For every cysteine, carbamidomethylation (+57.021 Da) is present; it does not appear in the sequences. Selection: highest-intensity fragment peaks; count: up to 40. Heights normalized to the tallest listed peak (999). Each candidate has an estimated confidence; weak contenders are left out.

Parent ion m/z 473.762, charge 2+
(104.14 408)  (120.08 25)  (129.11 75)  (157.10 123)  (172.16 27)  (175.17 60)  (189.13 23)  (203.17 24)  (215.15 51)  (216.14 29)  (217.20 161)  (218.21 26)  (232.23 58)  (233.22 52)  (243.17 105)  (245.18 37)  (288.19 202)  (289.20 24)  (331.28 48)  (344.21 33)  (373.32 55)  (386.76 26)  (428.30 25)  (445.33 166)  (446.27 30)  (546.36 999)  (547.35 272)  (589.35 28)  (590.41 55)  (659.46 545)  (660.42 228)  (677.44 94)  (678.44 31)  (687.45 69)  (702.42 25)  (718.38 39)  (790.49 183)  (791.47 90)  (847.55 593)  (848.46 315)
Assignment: VGMITNVGR 0.99
Modified residues: none; Theoretical neutral mass: 945.5066 Da; Matched intensity: 84%; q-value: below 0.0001; From protein: Large ribosomal subunit protein eL21 (rpl21e, A9A3L8); Order not fixed by the main ion series: none
Peak identities:
(104.14 408) [immonium M]  (120.08 25) [none]  (129.11 75) [a2]  (157.10 123) [b2]  (172.16 27) [none]  (175.17 60) [y1]  (189.13 23) [none]  (203.17 24) [none]  (215.15 51) [y2-17]  (216.14 29) [none]  (217.20 161) [none]  (218.21 26) [none]  (232.23 58) [y2]  (233.22 52) [none]  (243.17 105) [none]  (245.18 37) [none]  (288.19 202) [b3]  (289.20 24) [none]  (331.28 48) [y3]  (344.21 33) [none]  (373.32 55) [a4]  (386.76 26) [none]  (428.30 25) [y4-17]  (445.33 166) [y4]  (446.27 30) [y4 M+1]  (546.36 999) [y5]  (547.35 272) [y5 M+1]  (589.35 28) [none]  (590.41 55) [none]  (659.46 545) [y6]  (660.42 228) [y6 M+1]  (677.44 94) [none]  (678.44 31) [none]  (687.45 69) [a7]  (702.42 25) [none]  (718.38 39) [none]  (790.49 183) [y7]  (791.47 90) [y7 M+1]  (847.55 593) [y8]  (848.46 315) [y8 M+1]

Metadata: The biological material was derived from Nitrosopumilus maritimus SCM1. Mid-exponential cells; proteins extracted by modified bead-beating method, trypsin digested; LC-MS/MS on Dionex nanoLC coupled to Thermo Orbitrap Fusion. Experimental condition: strain: SCM1; material: whole cells; medium: trace metal clean medium with 1 mM ammonia. Proteins were proteolysed with trypsin. Data acquired on Orbitrap Fusion. Fragment tolerance: 0.5 m/z.